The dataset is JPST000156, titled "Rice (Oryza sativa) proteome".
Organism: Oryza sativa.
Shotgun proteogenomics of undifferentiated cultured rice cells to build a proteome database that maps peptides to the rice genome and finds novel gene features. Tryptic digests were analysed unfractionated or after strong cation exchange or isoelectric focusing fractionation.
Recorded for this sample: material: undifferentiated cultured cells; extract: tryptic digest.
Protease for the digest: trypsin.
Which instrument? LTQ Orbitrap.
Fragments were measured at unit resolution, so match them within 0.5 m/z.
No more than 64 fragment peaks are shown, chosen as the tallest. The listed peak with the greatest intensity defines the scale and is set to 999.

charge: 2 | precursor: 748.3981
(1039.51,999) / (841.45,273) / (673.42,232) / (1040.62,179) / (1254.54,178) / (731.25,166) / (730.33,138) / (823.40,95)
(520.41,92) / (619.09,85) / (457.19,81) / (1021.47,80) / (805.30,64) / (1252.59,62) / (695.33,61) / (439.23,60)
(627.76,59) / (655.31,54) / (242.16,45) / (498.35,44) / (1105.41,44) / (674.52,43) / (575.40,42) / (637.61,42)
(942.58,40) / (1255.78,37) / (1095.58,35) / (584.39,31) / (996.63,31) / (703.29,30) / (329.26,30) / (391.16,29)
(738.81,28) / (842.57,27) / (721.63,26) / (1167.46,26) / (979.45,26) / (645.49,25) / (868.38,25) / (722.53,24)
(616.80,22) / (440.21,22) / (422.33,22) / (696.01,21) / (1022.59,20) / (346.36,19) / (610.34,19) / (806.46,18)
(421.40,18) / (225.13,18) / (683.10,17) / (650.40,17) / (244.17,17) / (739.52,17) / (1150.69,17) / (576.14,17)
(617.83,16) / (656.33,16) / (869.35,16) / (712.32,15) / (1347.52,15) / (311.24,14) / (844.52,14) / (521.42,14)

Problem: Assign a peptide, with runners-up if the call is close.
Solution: LQSQPTPAPGQFPK (confidence 0.99)

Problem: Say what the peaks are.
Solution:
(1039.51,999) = y10 / (841.45,273) = y8 / (673.42,232) = y6 / (1040.62,179) = y10 13C / (1254.54,178) = y12 / (731.25,166) = unknown / (730.33,138) = unknown / (823.40,95) = b8
(520.41,92) = y10++ / (619.09,85) = y12-H2O++ / (457.19,81) = b4 / (1021.47,80) = y10-H2O / (805.30,64) = b8-H2O / (1252.59,62) = b12 / (695.33,61) = unknown / (439.23,60) = b4-H2O
(627.76,59) = y12++ / (655.31,54) = unknown / (242.16,45) = b2 / (498.35,44) = unknown / (1105.41,44) = b11 / (674.52,43) = y6 13C / (575.40,42) = unknown / (637.61,42) = unknown
(942.58,40) = y9 / (1255.78,37) = unknown / (1095.58,35) = unknown / (584.39,31) = y11++ / (996.63,31) = unknown / (703.29,30) = unknown / (329.26,30) = b3 / (391.16,29) = y3
(738.81,28) = unknown / (842.57,27) = y8 13C / (721.63,26) = unknown / (1167.46,26) = y11 / (979.45,26) = unknown / (645.49,25) = unknown / (868.38,25) = unknown / (722.53,24) = unknown
(616.80,22) = unknown / (440.21,22) = unknown / (422.33,22) = unknown / (696.01,21) = unknown / (1022.59,20) = unknown / (346.36,19) = unknown / (610.34,19) = unknown / (806.46,18) = unknown
(421.40,18) = unknown / (225.13,18) = b2-NH3 / (683.10,17) = unknown / (650.40,17) = unknown / (244.17,17) = y2 / (739.52,17) = unknown / (1150.69,17) = unknown / (576.14,17) = unknown
(617.83,16) = unknown / (656.33,16) = unknown / (869.35,16) = unknown / (712.32,15) = unknown / (1347.52,15) = unknown / (311.24,14) = unknown / (844.52,14) = unknown / (521.42,14) = unknown

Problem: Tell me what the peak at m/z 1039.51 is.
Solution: That peak, m/z 1039.51, is y10: the last 10 residues (PTPAPGQFPK), charge 1+.